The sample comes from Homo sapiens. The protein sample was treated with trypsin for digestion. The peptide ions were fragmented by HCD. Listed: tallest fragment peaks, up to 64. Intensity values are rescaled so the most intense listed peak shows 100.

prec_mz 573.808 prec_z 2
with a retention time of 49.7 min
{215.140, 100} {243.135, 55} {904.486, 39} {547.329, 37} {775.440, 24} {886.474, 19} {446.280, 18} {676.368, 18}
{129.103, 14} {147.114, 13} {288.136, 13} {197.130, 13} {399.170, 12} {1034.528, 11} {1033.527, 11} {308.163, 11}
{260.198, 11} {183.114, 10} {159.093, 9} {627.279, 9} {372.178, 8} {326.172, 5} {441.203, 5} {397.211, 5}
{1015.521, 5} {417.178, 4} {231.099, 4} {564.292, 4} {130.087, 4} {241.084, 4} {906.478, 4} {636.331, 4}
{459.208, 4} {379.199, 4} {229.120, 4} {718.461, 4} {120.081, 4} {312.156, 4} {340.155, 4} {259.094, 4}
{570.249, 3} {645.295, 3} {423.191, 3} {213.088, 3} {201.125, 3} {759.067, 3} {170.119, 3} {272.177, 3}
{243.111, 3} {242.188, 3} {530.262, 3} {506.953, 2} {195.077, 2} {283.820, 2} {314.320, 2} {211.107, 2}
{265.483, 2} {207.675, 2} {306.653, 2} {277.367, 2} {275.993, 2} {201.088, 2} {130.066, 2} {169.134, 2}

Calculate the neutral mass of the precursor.
The value is 1145.601 Da, the product of (m/z − 1.00728) and 2.

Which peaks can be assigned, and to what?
{"147.114": "y1 +K", "260.198": "y2 +L", "446.280": "y3 +W", "547.329": "y4 +T", "676.368": "y5 +E", "775.440": "y6 +V", "904.486": "y7 +E", "1033.527": "y8 +E", "243.135": "b2 +IE", "372.178": "b3 +E", "129.103": "y1-H2O", "130.087": "y1-NH3", "242.188": "y2-H2O", "886.474": "y7-H2O", "1015.521": "y8-H2O", "215.140": "a2", "201.125": "int. EV-CO", "211.107": "int. EV-H2O", "213.088": "int. ET-H2O", "229.120": "int. EV", "231.099": "int. ET", "241.084": "int. EE-H2O", "259.094": "int. EE", "288.136": "int. TW", "399.170": "int. ETW-H2O", "417.178": "int. ETW", "459.208": "int. EVET", "530.262": "int. ETWL", "159.093": "imm. W", "1034.528": "y8 isotope"}

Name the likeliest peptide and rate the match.
IEEVETWLK
Match confidence: 99%
Also possible: nothing close

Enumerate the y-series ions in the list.
y1, y2, y3, y4, y5, y6, y7 and y8.

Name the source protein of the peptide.
Cell cycle checkpoint protein RAD17 (RAD17, O75943), residues 110 to 118.

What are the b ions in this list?
b2 and b3.

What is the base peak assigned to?
The signal at m/z 215.140 is annotated a2: the first 2 residues (IE), charge 1+, minus CO.